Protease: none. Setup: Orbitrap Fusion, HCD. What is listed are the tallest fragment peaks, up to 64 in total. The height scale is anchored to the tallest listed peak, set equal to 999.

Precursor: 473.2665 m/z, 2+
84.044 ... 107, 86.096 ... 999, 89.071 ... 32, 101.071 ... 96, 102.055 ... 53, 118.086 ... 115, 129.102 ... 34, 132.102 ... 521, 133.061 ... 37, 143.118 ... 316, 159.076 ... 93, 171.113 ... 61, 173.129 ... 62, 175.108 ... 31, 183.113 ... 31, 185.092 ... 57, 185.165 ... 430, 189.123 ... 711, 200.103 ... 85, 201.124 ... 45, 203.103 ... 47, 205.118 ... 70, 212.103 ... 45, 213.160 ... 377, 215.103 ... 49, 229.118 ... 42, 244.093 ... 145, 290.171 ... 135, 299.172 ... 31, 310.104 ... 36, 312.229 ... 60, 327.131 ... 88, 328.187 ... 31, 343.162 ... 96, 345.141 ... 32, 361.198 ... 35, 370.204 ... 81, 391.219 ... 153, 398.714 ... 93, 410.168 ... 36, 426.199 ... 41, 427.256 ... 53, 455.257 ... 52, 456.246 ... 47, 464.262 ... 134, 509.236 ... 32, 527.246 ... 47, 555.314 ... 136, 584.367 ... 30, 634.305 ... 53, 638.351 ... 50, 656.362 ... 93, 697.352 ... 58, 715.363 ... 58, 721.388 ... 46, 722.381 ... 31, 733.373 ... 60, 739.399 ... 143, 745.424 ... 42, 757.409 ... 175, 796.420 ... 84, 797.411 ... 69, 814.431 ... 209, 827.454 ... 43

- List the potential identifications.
  VLVDQTTGL - 99%

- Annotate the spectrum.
  132.102: y1; 189.123: y2; 290.171: y3; 391.219: y4; 634.305: y6; 733.373: y7; 213.160: b2; 312.229: b3; 427.256: b4; 555.314: b5; 656.362: b6; 757.409: b7; 814.431: b8; 171.113: y2-H2O; 715.363: y7-H2O; 638.351: b6-H2O; 739.399: b7-H2O; 796.420: b8-H2O; 797.411: b8-NH3; 185.165: a2; 464.262: precursor-H2O²⁺; 159.076: int TG; 175.108: int TT-CO; 185.092: int TT-H2O; 203.103: int TT; 215.103: int VD; 244.093: int DQ; 327.131: int DQT-H2O; 328.187: int LVD; 343.162: int VDQ; 345.141: int DQT; 456.246: int LVDQ; 84.044: Q-NH3 immonium; 86.096: L/I immonium; 101.071: Q immonium

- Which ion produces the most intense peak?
  The ion at m/z 86.096 is L/I immonium, corresponding to the immonium ion of leucine or isoleucine.

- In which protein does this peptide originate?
  ELAV-like protein 1 (ELAVL1, Q15717), residues 137 to 145.

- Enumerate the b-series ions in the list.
  b2, b3, b4, b5, b6, b7 and b8.